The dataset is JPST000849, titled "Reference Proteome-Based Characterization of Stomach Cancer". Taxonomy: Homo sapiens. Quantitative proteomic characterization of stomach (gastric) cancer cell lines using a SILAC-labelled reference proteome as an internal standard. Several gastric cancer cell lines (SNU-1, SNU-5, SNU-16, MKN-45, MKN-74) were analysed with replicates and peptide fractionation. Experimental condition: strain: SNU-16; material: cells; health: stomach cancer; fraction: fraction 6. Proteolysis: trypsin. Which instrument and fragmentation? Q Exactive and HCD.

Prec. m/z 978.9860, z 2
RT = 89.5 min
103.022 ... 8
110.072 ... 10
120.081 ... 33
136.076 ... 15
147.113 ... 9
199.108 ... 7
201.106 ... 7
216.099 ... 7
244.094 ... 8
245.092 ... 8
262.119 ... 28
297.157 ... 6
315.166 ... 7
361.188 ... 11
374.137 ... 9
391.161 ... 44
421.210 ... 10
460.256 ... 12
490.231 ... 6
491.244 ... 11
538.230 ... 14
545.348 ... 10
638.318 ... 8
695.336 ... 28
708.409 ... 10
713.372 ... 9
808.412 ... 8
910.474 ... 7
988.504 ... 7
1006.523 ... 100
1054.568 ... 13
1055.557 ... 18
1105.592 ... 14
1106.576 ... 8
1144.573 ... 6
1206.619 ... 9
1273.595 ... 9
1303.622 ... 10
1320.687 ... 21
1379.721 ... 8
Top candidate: FNEFVNTVPTIGFNTEK
Probability: 0.90
Chemical formula: C90H133N21O28; Monoisotopic mass: 1955.9629 Da; Mass error: -2.8 ppm; Matched intensity: 69%; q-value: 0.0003
Matched peaks:
103.022 ... 8 ?
110.072 ... 10 ?
120.081 ... 33 F immonium
136.076 ... 15 ?
147.113 ... 9 y1
199.108 ... 7 int. PT
201.106 ... 7 ?
216.099 ... 7 int. NT
244.094 ... 8 int. NE
245.092 ... 8 b2-17
262.119 ... 28 b2
297.157 ... 6 int. VNT-18
315.166 ... 7 int. VNT
361.188 ... 11 int. FVN
374.137 ... 9 b3-17
391.161 ... 44 b3
421.210 ... 10 ?
460.256 ... 12 ?
490.231 ... 6 int. NEFV
491.244 ... 11 y4
538.230 ... 14 b4
545.348 ... 10 ?
638.318 ... 8 y5
695.336 ... 28 y6
708.409 ... 10 ?
713.372 ... 9 ?
808.412 ... 8 y7
910.474 ... 7 ?
988.504 ... 7 y9-18
1006.523 ... 100 y9
1054.568 ... 13 ?
1055.557 ... 18 ?
1105.592 ... 14 y10
1106.576 ... 8 ?
1144.573 ... 6 ?
1206.619 ... 9 ?
1273.595 ... 9 ?
1303.622 ... 10 ?
1320.687 ... 21 y12
1379.721 ... 8 ?